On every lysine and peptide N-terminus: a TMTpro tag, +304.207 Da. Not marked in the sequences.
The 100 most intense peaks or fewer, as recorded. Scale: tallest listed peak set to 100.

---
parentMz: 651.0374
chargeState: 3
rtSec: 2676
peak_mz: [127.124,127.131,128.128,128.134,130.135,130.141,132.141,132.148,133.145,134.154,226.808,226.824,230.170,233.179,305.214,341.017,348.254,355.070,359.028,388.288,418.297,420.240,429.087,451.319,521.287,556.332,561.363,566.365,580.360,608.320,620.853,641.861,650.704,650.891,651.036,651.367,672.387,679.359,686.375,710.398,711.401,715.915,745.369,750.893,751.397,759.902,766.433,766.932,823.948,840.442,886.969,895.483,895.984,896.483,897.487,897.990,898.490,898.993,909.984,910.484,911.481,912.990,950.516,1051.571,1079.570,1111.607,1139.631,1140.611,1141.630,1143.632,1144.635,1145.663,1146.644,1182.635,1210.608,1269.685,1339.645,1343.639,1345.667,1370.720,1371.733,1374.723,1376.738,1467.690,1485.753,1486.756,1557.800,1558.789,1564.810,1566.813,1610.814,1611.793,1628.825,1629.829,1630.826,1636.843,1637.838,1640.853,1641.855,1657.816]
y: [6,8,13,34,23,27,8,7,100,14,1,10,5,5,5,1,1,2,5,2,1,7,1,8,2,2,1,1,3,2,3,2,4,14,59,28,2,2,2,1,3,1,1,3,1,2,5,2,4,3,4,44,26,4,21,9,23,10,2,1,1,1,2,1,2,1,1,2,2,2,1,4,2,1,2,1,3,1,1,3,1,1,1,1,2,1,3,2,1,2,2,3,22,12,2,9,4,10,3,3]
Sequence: DTSAKEMEK (99%)
Mods: only the fixed ones
Molecular formula: C65[13C]21H146N14[15N]6O27S
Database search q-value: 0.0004
Source protein: Nucleoid-associated protein Bd3732 (Bd3732, Q6MH31)
Protein positions: 88-96
Taxon: Bdellovibrio bacteriovorus
Precursor neutral mass: 1950.090 Da
Residues the ladder does not order: none
Ions assigned:
127.124: reporter
127.131: reporter
128.128: reporter
128.134: reporter
130.135: reporter
130.141: reporter
132.141: reporter
132.148: reporter
133.145: reporter
134.154: reporter
305.214: intact tag
420.240: b1
451.319: y1
521.287: b2
556.332: b5^2
580.360: y2
608.320: b3
620.853: b6^2
651.036: precursor^3
651.367: precursor^3+i
672.387: y6^2
679.359: b4
686.375: b7^2
711.401: y3
715.915: y7^2
750.893: b8^2
751.397: b8^2+i
766.433: y8^2
766.932: y8^2+i
840.442: y4

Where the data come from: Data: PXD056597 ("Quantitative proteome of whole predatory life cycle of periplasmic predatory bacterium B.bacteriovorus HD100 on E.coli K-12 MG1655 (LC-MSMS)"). The specimen is from Bdellovibrio bacteriovorus HD100. Proteins were cut into peptides with trypsin. The instrument in this experiment was Orbitrap Fusion Lumos.